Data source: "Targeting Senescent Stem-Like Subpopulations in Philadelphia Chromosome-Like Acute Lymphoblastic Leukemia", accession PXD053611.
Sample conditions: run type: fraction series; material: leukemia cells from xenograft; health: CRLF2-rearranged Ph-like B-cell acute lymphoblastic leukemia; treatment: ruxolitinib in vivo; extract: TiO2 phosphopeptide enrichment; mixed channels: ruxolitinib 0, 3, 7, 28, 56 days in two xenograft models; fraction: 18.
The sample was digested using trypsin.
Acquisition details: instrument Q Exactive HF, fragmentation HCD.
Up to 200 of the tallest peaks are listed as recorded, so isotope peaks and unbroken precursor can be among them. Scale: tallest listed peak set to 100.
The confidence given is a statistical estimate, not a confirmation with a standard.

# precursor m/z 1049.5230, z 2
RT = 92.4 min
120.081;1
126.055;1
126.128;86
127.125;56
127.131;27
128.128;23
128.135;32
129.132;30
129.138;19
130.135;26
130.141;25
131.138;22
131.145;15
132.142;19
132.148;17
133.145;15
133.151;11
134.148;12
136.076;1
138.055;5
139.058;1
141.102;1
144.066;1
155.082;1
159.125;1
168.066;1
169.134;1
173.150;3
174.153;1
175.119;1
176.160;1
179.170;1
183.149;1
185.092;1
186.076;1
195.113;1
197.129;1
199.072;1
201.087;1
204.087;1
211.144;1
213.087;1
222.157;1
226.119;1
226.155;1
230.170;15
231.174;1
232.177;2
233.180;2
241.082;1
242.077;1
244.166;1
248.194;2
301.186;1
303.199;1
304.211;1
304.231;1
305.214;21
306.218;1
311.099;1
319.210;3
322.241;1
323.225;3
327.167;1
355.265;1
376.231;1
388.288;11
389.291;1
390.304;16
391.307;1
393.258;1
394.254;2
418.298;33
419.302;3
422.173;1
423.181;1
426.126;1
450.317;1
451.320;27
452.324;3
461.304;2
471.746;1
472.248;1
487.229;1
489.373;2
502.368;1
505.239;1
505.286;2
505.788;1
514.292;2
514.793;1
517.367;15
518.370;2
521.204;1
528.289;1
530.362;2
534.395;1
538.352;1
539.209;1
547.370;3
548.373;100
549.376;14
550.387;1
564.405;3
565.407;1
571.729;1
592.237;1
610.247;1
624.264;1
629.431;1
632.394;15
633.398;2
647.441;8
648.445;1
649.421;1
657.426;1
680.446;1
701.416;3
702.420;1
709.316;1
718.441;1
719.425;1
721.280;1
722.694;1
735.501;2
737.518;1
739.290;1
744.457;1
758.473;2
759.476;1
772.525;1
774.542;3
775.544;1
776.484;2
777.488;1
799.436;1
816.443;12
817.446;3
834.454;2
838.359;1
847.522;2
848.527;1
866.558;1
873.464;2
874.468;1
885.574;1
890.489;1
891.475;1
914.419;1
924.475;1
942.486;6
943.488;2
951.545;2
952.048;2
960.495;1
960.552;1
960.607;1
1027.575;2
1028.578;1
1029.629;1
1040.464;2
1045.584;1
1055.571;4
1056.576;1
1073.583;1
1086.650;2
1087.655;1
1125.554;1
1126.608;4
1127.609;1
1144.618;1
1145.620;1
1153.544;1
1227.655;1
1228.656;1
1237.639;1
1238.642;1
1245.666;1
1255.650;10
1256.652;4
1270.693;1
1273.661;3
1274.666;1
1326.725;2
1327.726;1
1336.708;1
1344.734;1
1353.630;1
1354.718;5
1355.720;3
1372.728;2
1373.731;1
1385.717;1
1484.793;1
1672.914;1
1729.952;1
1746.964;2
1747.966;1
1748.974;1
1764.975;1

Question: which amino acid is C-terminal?
Lysine (K).

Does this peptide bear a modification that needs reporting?
Yes, it is modified: a TMTpro tag on the N-terminus, phosphorylation on S4, phosphorylation on S7 and a TMTpro tag on K13.

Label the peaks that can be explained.
y1 +K(tmtpro) 451.320, y2 +P 548.373, y3 +V 647.441, y4 +E 776.484, y5 +A 847.522, y6 +L 960.607, b1 +(tmtpro)-L 418.298, b2 +V 517.367, b3 +D 632.394, b5 +S(ph)D 914.419, y2-H2O 530.362, y3-H2O 629.431, y4-H2O 758.473, y7-H3PO4 1029.629, y8-H3PO4 1086.650, b4-H3PO4 701.416, b5-H3PO4 816.443, b6-H3PO4 873.464, b7-H3PO4 1040.464, b8-H3PO4 1153.544, b10-H3PO4 1353.630, a1 390.304, a2 489.373, int(VP-CO) 169.134, int(VP) 197.129, int(AE) 201.087, tag ion 305.214, reporter ion 126.128, reporter ion 127.125, reporter ion 127.131, reporter ion 128.128, reporter ion 128.135, reporter ion 129.132, reporter ion 129.138, reporter ion 130.135, reporter ion 130.141, reporter ion 131.138, reporter ion 131.145, reporter ion 132.142, reporter ion 132.148, reporter ion 133.145, reporter ion 133.151, reporter ion 134.148, tag ion isotope 306.218, a1 isotope 391.307, b1 isotope 419.302, y1 isotope 452.324, b2 isotope 518.370, y2 isotope 549.376, b3 isotope 633.398, y3 isotope 648.445, b4-H3PO4 isotope 702.420, y4-H2O isotope 759.476, y4 isotope 777.488, b5-H3PO4 isotope 817.446, y5 isotope 848.527, b6-H3PO4 isotope 874.468, y8-H3PO4 isotope 1087.655

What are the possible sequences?
(tmtpro)-LVDS(ph)DGS(ph)LAEVPK(tmtpro) (prob. 99%)

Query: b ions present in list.
b1, b2, b3 and b5.